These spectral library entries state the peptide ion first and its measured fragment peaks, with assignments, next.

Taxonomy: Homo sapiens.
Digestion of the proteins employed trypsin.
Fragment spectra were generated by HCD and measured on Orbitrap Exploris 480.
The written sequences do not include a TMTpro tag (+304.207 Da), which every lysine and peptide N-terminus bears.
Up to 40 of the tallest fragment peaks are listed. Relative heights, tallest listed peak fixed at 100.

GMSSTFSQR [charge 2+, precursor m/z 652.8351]
pico 110.07 intens. 100 | pico 112.09 intens. 17 "immonium R-NH3" | pico 116.07 intens. 15 | pico 120.08 intens. 64 "immonium F" |
pico 136.04 intens. 17 | pico 136.08 intens. 39 | pico 143.08 intens. 14 | pico 154.05 intens. 33 |
pico 158.09 intens. 15 "y1-NH3" | pico 171.08 intens. 15 | pico 175.12 intens. 91 "y1" | pico 216.10 intens. 16 |
pico 230.17 intens. 38 | pico 233.18 intens. 16 | pico 235.07 intens. 30 | pico 235.11 intens. 14 |
pico 303.18 intens. 14 "y2" | pico 305.21 intens. 28 "tag ion" | pico 323.23 intens. 16 | pico 355.07 intens. 13 |
pico 356.16 intens. 14 | pico 373.18 intens. 16 "y3-NH3" | pico 390.21 intens. 19 "y3" | pico 451.32 intens. 45 |
pico 493.28 intens. 17 "b2" | pico 582.36 intens. 28 | pico 667.34 intens. 21 "b4" | pico 750.38 intens. 24 "b5-H2O" |
pico 752.47 intens. 14 | pico 768.39 intens. 23 "b5" | pico 1075.49 intens. 13 | pico 1126.50 intens. 12 |
pico 1127.51 intens. 16 | pico 1129.51 intens. 20 | pico 1131.52 intens. 22 | pico 1143.52 intens. 46 |
pico 1144.52 intens. 95 | pico 1147.53 intens. 55 | pico 1148.54 intens. 77 | pico 1149.54 intens. 94
Estimated confidence: 99%